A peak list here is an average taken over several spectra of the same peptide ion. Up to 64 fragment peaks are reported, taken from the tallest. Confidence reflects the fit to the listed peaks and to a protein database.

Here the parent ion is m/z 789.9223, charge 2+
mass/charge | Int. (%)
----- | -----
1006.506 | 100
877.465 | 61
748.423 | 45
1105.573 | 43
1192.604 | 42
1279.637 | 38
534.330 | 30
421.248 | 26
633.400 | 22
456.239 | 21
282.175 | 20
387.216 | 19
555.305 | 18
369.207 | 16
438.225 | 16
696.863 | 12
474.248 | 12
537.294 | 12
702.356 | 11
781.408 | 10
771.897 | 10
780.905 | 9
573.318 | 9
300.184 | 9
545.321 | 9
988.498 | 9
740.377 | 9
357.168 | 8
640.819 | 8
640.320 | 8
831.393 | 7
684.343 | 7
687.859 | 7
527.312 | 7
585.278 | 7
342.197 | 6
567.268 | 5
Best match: VSLSSVEEDVLFVR
Posterior probability: 99%
Modifications: none
Molecular formula: C70H115N17O24
Monoisotopic mass: 1577.8301 Da
Explained intensity: 90%
Bonds covered: 11 of 13
Order taken from the database: F12-R14
Peak annotations: b3-H2O at 282.18; b3 at 300.18; b4-H2O at 369.21; b4 at 387.22; y3 at 421.25; b5-H2O at 456.24; b5 at 474.25; y4 at 534.33; a6 at 545.32; b6-H2O at 555.31; b6 at 573.32; y5 at 633.40; y11^2 at 640.32; y11^2+i at 640.82; b7-H2O at 684.34; y12-H2O^2 at 687.86; y12^2 at 696.86; b7 at 702.36; y13^2 at 740.38; y6 at 748.42; p-H2O^2 at 780.91; p-H2O^2+i at 781.41; b8 at 831.39; y7 at 877.47; y8-H2O at 988.50; y8 at 1006.51; y9 at 1105.57; y10 at 1192.60; y11 at 1279.64

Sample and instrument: Sample from Zea mays. Spectra were acquired by CID fragmentation.